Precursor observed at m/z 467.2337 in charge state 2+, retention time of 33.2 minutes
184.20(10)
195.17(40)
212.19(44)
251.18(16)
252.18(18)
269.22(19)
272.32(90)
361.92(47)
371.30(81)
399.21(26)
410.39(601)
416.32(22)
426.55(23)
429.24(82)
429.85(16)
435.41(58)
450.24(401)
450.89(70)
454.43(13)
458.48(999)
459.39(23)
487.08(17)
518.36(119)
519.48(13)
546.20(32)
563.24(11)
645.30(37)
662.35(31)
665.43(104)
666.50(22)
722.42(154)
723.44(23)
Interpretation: NPGFM(+15.99)VPR - 0.99
Mods: oxidation on M5
Monoisotopic mass: 932.4538 Da
Backbone bonds with an ion: 6 of 7
Stretches of unproven order: P7-R8
Peak labels:
m/z 458.48: parent-H2O++
m/z 410.39: y7++
m/z 722.42: y6
m/z 518.36: y4
m/z 665.43: y5
m/z 272.32: y2
m/z 371.30: y3
m/z 361.92: y6++
m/z 212.19: b2
m/z 195.17: b2-NH3
m/z 645.30: b6-NH3
m/z 546.20: b5-NH3
m/z 662.35: b6
m/z 399.21: b4-NH3
m/z 723.44: y6 isotope
m/z 416.32: b4
m/z 666.50: y5 isotope
m/z 269.22: b3
m/z 252.18: b3-NH3
m/z 251.18: b3-H2O
m/z 519.48: y4 isotope
m/z 184.20: a2

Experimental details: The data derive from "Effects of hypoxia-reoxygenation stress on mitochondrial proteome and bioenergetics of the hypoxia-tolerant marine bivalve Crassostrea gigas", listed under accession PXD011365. Material from Magallana gigas was analysed. The sample: material: gill mitochondria. Enzymatic digestion was performed using trypsin. Peptide fragmentation: CID. MS2 resolution: low (0.5 m/z tolerance).